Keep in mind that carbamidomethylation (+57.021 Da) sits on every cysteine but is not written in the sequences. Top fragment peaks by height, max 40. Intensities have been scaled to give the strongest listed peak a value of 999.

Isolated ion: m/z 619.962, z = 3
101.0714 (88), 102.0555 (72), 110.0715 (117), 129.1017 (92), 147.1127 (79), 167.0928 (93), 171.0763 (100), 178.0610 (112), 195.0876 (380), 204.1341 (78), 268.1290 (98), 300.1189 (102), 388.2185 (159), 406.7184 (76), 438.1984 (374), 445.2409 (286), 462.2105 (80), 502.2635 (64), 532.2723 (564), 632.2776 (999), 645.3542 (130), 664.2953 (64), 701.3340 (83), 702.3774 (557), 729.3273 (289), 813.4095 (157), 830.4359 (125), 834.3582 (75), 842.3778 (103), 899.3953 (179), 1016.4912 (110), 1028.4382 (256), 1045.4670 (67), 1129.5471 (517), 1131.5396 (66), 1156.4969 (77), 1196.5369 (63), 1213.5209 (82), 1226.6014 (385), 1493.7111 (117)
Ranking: unidentified
Neutral mass: 1856.864 Da

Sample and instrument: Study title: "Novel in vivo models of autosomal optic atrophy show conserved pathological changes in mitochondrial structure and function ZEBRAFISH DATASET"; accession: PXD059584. The sample comes from Danio rerio. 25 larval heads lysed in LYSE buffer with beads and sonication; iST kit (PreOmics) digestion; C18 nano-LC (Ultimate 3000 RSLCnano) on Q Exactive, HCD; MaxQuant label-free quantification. Protein cleavage by trypsin. Analysis was carried out on Q Exactive. The software merged each recognised isotope cluster into one peak at charge 1.